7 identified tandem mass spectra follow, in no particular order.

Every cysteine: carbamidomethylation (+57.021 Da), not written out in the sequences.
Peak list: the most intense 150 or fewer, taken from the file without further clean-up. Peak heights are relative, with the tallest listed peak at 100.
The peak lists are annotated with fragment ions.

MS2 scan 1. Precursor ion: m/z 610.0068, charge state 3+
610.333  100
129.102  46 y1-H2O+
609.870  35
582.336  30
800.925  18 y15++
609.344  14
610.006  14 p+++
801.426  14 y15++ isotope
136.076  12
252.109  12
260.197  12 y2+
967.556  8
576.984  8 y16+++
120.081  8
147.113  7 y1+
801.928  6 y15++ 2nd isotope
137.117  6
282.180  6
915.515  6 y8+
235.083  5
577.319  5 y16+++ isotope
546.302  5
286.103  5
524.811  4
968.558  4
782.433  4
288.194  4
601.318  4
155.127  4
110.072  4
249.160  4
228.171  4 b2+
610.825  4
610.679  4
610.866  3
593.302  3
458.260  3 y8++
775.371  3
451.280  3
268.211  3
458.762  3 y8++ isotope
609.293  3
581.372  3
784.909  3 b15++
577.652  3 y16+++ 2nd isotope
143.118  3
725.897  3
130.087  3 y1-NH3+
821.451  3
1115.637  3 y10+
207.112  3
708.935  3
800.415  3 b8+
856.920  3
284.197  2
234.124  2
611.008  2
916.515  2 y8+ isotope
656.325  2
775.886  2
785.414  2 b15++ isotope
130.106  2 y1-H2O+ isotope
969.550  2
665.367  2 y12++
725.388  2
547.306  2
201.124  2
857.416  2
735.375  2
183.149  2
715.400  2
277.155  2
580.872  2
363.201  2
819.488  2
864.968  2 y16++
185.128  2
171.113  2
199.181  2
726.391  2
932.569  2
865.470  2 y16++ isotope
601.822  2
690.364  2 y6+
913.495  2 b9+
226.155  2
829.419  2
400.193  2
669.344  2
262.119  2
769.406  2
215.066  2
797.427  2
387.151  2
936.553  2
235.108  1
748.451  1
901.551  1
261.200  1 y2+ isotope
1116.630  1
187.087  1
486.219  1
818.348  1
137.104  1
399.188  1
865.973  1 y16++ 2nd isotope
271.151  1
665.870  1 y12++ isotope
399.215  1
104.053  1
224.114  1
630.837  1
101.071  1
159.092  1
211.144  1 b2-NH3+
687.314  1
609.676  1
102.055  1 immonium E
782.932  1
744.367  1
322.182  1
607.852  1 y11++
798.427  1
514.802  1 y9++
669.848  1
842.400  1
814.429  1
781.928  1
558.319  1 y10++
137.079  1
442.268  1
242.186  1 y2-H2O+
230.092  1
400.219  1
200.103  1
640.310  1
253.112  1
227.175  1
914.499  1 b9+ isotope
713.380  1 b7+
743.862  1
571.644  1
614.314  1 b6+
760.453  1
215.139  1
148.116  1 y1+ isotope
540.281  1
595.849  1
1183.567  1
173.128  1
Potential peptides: {"VKGDVDVSLPKVESDLK": "99%"}
Molecular formula: C80H138N20O28; Precursor mass error: -0.2 ppm; Bonds covered: 10 of 16

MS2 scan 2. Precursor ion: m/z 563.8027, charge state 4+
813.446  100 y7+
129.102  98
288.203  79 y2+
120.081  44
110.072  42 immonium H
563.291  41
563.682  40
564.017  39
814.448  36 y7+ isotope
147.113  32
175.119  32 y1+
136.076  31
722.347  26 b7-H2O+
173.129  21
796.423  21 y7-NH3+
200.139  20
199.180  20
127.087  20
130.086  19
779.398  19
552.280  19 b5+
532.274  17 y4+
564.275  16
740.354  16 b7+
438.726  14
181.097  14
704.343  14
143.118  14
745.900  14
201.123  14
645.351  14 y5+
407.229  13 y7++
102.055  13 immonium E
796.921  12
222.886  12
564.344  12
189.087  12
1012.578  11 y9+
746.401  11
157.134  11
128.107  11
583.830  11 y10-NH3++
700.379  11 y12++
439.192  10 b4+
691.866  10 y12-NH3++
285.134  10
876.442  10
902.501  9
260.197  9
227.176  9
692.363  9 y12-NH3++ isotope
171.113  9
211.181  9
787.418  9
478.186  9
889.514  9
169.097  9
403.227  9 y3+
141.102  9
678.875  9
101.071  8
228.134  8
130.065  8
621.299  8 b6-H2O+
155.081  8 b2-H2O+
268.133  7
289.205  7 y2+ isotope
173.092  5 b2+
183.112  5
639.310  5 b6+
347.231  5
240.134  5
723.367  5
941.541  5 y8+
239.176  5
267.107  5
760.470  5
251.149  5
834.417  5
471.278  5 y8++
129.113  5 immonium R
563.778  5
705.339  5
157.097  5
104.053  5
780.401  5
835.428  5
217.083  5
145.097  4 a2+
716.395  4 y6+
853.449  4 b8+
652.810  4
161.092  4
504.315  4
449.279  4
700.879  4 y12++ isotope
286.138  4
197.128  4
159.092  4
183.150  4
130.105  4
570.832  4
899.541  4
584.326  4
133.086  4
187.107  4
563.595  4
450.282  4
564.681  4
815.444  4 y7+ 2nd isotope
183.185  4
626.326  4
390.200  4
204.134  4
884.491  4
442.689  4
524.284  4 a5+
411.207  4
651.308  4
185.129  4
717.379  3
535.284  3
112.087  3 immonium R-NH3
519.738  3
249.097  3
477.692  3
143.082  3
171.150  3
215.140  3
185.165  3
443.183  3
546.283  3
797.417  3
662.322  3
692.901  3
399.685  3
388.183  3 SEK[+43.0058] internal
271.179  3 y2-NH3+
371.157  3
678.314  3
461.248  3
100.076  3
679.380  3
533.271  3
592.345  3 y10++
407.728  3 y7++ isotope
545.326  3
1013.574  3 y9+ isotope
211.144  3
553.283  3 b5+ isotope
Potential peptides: {"ATEHLSTLSEK[+43.0058]AKPALEDLR": "99%"}
Molecular formula: C96H162N28O34; Precursor mass error: +0.4 ppm; Bonds covered: 16 of 19

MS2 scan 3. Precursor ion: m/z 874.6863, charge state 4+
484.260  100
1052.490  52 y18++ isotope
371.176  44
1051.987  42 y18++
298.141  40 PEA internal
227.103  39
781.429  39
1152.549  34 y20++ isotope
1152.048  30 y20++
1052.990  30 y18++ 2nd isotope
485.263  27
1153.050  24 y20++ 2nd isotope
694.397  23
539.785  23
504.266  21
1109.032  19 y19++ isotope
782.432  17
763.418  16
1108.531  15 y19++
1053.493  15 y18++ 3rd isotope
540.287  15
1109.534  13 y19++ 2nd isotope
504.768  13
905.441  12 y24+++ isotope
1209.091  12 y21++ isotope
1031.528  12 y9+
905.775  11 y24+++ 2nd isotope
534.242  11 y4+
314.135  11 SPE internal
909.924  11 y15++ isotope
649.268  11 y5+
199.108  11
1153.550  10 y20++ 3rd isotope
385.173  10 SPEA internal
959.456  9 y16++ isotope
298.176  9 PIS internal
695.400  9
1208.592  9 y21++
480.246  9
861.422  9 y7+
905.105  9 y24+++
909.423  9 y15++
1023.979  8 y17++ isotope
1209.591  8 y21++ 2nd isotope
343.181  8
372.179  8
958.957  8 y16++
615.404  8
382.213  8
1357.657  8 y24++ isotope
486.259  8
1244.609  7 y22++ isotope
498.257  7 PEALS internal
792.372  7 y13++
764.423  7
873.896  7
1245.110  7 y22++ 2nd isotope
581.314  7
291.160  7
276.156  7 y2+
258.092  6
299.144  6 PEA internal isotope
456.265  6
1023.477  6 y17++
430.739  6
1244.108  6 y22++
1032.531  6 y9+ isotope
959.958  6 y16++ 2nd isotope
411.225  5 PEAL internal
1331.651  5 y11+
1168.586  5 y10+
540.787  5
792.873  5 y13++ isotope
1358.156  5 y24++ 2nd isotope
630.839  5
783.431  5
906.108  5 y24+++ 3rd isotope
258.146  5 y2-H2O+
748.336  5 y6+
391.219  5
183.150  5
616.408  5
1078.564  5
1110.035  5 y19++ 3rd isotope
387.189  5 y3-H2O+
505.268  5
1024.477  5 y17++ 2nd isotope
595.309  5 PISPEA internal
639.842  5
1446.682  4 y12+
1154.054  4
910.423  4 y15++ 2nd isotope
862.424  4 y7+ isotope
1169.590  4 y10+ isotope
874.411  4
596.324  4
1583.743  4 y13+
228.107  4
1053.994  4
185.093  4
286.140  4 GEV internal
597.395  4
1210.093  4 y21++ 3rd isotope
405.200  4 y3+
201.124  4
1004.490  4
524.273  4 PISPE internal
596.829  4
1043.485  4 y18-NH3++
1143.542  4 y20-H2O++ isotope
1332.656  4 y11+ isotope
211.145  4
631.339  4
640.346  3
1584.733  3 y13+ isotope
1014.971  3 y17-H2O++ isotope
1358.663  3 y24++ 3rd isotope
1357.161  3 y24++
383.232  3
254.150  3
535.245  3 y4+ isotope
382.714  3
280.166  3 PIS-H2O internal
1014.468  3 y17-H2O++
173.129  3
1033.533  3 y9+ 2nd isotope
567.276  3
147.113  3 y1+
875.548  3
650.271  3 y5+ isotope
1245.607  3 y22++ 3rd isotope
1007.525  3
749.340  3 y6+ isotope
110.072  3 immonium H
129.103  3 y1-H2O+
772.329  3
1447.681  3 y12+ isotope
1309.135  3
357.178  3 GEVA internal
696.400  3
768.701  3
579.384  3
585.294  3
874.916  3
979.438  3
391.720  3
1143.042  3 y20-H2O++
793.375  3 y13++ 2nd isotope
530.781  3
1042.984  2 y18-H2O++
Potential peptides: {"[+42.0106]-CGLLPISPEALSLGEVAYHDYHGILVDEEEK": "90%"}
Molecular formula: C156H239N37O52S; Precursor mass error: +7.0 ppm; Bonds covered: 21 of 30

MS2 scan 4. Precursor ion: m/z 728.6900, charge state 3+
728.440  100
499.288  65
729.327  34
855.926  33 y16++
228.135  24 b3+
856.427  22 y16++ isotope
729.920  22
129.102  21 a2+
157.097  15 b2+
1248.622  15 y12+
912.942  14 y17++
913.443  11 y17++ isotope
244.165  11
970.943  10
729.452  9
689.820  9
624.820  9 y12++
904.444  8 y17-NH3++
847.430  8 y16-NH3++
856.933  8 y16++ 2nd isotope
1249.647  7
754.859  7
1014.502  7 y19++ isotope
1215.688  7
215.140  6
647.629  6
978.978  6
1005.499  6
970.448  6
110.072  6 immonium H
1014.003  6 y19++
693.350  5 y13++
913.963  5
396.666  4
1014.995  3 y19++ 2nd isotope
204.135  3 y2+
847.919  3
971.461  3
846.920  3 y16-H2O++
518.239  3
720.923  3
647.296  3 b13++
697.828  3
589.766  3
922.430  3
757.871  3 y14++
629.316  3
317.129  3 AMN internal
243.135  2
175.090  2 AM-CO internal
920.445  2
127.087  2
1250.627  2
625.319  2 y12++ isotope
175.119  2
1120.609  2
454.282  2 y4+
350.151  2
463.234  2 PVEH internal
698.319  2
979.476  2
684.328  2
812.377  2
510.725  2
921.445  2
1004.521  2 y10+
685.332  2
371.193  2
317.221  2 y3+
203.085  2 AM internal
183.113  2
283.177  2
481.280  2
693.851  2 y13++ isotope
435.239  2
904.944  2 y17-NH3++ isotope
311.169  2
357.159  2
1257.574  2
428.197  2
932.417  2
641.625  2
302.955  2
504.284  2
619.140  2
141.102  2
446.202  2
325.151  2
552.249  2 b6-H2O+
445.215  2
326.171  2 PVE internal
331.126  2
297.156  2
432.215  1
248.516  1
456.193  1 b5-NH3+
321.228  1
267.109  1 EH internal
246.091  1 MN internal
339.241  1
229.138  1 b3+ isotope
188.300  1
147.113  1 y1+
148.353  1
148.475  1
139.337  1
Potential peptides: {"GVAMNPVEHPFGGGNHQHIGK picked at isotope +1": "90%"}
Molecular formula: C95H143N31O27S; Bonds covered: 13 of 20

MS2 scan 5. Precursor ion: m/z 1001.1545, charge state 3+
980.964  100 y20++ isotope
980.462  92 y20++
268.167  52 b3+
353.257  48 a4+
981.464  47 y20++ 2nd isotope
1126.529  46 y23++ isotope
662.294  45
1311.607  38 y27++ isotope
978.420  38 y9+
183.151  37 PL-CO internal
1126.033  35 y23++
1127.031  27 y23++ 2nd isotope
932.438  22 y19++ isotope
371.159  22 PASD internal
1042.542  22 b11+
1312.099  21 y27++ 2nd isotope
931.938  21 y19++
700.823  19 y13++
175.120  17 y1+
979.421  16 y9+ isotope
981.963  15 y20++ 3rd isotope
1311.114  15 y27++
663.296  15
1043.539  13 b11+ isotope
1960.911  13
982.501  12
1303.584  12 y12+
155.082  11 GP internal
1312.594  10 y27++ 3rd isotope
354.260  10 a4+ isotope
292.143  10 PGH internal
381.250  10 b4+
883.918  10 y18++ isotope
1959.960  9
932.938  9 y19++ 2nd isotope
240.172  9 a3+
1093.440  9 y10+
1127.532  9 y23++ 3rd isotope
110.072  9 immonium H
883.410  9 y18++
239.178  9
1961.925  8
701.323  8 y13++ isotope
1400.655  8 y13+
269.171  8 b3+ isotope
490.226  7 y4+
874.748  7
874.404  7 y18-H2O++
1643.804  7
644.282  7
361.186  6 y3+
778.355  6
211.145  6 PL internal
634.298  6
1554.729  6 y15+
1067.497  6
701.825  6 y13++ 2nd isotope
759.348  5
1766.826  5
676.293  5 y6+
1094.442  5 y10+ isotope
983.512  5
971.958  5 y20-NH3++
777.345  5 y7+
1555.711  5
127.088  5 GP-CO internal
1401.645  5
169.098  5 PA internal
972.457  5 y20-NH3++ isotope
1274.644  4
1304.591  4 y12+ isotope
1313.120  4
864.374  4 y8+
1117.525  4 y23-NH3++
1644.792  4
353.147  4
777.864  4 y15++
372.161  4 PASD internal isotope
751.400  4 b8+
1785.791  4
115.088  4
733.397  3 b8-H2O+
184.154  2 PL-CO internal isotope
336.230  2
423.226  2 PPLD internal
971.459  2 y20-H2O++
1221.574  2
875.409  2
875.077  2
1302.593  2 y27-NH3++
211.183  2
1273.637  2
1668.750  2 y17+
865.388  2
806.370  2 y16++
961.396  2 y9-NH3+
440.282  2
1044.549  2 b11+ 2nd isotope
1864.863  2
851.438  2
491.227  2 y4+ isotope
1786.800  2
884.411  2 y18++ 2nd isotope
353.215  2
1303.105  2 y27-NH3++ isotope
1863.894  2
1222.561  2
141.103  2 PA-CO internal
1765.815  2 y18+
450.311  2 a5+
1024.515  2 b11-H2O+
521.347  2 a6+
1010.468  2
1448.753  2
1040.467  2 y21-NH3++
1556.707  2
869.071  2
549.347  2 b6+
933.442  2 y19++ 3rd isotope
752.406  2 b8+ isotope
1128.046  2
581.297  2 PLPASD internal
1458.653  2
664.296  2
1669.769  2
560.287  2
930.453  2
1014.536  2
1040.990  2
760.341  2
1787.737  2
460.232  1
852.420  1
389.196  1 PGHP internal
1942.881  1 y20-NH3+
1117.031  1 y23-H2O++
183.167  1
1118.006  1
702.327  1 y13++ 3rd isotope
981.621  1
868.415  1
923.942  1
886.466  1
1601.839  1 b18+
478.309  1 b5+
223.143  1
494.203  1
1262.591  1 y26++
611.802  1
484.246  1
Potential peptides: {"LGPLPASDPGHPPPGGPGPPLDNSTGEEADR": "99%"}
Molecular formula: C129H197N37O46; Precursor mass error: +6.8 ppm; Bonds covered: 21 of 30

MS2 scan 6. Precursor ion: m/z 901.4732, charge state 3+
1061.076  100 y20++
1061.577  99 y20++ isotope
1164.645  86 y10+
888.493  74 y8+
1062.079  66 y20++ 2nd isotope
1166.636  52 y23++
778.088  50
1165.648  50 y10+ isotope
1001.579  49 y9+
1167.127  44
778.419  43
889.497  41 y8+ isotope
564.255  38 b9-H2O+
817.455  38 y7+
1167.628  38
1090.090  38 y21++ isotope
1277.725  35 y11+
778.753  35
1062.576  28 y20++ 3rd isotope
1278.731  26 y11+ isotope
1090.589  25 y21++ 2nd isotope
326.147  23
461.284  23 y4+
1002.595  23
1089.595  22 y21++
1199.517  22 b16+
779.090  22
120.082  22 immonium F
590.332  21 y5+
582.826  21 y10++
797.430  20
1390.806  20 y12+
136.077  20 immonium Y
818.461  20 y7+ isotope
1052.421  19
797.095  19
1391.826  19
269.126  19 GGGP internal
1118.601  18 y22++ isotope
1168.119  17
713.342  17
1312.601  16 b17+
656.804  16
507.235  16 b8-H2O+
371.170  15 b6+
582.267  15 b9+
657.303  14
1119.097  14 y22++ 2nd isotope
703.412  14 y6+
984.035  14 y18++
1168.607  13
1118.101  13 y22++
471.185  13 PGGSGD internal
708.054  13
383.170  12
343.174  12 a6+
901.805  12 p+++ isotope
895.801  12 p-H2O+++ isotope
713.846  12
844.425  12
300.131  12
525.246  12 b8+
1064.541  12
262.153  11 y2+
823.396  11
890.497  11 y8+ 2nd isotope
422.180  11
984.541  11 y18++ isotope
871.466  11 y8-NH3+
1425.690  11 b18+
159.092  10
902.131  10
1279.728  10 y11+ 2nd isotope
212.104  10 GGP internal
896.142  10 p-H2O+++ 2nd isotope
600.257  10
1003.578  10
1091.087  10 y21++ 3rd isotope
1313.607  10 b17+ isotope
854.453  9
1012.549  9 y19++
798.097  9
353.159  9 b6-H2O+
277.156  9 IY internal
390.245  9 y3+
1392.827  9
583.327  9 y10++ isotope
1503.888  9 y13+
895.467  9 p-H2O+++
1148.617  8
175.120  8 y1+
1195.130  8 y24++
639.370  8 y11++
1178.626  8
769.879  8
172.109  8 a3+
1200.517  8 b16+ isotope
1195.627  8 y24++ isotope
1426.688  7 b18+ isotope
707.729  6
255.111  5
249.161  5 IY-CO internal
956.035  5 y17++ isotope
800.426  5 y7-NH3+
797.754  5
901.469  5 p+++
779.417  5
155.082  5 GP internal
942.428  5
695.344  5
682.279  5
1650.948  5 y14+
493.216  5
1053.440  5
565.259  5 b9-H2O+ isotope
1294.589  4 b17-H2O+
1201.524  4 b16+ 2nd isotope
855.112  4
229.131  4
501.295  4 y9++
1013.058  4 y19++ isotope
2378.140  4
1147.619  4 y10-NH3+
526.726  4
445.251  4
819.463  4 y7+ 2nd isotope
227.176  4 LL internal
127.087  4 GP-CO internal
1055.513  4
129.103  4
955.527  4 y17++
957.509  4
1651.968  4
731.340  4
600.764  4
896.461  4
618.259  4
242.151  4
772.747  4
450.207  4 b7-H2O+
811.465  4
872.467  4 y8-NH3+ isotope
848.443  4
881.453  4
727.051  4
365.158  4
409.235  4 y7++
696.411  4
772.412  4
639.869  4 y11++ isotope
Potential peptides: {"AAGGGGPGGPGGSGDFLLIYLANLEAKSR": "99%"}
Molecular formula: C119H188N34O38; Precursor mass error: +5.7 ppm; Bonds covered: 22 of 28

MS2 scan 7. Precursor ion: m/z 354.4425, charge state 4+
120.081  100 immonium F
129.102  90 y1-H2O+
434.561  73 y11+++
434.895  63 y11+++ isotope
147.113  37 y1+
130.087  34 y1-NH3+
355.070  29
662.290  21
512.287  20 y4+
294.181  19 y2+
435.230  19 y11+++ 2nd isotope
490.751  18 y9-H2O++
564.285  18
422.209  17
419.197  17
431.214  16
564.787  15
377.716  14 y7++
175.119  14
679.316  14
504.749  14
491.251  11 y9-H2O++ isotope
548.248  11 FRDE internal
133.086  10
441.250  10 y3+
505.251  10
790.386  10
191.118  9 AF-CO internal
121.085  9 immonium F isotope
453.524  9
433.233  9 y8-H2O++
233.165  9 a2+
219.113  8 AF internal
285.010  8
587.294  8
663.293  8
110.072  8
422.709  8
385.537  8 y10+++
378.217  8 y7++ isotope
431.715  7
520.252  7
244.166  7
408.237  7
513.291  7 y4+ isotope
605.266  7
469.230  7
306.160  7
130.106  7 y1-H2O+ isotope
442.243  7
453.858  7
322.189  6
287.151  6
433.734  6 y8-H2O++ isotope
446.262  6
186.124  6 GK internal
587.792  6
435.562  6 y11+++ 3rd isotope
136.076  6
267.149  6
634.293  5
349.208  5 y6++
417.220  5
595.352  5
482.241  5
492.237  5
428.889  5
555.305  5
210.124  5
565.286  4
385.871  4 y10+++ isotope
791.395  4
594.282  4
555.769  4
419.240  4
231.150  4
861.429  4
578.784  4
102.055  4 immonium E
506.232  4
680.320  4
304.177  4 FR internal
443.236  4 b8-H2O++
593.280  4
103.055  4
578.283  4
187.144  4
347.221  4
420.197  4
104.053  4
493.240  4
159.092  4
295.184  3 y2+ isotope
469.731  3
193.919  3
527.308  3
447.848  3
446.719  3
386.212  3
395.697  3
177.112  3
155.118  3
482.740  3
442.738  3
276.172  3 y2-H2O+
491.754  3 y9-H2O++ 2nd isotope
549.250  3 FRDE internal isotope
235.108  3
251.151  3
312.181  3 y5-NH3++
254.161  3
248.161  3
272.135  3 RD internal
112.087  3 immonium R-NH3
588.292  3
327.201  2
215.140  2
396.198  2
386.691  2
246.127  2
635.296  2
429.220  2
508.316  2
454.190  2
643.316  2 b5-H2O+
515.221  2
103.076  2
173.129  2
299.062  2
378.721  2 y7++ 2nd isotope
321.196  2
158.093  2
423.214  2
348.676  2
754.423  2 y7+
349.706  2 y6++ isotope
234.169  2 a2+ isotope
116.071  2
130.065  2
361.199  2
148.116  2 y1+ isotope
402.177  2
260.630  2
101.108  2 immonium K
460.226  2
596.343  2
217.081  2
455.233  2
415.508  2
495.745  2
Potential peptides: {"IFRDEGGKAFFK": "99%"}
Molecular formula: C67H99N17O17; Precursor mass error: +0.3 ppm; Bonds covered: 8 of 11

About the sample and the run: Sample organism: Homo sapiens. Peptides were generated by digestion with trypsin. Frag. method: HCD.